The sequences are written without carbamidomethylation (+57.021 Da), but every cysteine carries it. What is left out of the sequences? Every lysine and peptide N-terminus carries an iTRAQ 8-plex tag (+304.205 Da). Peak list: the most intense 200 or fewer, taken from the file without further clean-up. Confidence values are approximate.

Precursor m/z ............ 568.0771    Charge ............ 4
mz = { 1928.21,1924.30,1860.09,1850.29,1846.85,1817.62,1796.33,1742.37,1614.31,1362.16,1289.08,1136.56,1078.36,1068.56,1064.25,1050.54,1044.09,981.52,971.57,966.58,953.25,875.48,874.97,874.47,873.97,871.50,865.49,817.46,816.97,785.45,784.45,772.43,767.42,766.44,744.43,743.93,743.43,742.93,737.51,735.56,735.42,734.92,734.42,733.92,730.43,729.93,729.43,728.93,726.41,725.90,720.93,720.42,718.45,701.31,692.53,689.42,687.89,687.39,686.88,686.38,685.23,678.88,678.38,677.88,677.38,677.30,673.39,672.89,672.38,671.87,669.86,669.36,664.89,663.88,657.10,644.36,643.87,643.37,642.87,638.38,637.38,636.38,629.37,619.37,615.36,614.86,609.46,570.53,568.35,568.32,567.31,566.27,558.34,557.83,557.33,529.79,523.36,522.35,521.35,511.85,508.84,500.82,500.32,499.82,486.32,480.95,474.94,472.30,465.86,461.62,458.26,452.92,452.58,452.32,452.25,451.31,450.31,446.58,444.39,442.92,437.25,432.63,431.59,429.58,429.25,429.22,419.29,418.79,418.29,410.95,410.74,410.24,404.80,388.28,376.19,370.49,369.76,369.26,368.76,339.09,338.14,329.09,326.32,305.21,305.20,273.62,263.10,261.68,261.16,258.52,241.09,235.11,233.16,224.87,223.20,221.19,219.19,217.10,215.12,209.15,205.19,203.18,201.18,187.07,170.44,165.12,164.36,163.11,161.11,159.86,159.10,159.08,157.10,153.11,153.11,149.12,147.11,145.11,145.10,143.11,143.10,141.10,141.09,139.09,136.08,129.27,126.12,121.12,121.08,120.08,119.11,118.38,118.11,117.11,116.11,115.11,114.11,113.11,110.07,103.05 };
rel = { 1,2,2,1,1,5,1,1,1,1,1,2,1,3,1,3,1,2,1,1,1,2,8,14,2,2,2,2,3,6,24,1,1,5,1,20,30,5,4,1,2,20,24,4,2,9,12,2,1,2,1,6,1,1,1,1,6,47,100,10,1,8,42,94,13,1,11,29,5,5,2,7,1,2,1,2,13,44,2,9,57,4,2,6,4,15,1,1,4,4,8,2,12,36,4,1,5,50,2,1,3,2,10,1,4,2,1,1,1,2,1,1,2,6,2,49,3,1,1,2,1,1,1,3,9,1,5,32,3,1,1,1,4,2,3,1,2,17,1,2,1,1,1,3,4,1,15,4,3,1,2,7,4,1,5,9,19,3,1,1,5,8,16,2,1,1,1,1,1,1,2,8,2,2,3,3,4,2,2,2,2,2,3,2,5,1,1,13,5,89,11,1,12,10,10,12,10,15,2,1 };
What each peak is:
reporter 113.11
reporter 114.11
reporter 115.11
reporter 116.11
reporter 117.11
reporter 118.11
reporter 119.11
reporter 121.12
imm Y 136.08
int DA-CO 159.08
int DA 187.07
int LF-CO 233.16
int FD-CO 235.11
int LF 261.16
y2++ 261.68
int FD 263.10
tag ion 305.21
b1++ 369.26
b1++ 13C 369.76
int LFD 376.19
b2++ 418.79
b2++ 13C 419.29
y1 451.31
y1 13C 452.32
b3++ 500.32
b3++ 13C 500.82
y2 522.35
y2 13C 523.36
b4++ 557.83
b4++ 13C 558.34
b5++ 614.86
b5++ 13C 615.36
y3-H2O 619.37
y3 637.38
y3 13C 638.38
b6++ 643.37
b6++ 13C 643.87
b6++ 13C2 644.36
b7-H2O++ 677.88
b7-H2O++ 13C 678.38
b7-H2O++ 13C2 678.88
b7++ 686.88
b7++ 13C 687.39
b7++ 13C2 687.89
b8-H2O++ 734.42
b8-H2O++ 13C 734.92
b8-H2O++ 13C2 735.42
b1 737.51
b8++ 743.43
b8++ 13C 743.93
b8++ 13C2 744.43
y4-H2O 766.44
y4-NH3 767.42
y4 784.45
y4 13C 785.45
b9++ 816.97
b9++ 13C 817.46
b10++ 874.47
b10++ 13C 874.97
b10++ 13C2 875.48
Ranked matches:
  KVYDNGSLFDAK 99%
Modified residues: only the fixed ones; Formula: C82[13C]21H165N24[15N]3O29; Monoisotopic mass: 2268.2882 Da; Intensity explained: 66%; Cleavages seen: 11 of 11; Observed mass: 2268.279 Da; Residues the ladder does not order: none

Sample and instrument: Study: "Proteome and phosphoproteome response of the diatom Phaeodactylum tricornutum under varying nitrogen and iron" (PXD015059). The sample material stems from Phaeodactylum tricornutum. The sample: material: cells; fraction: fraction 1. Mass spectrometer used: LTQ Orbitrap Velos.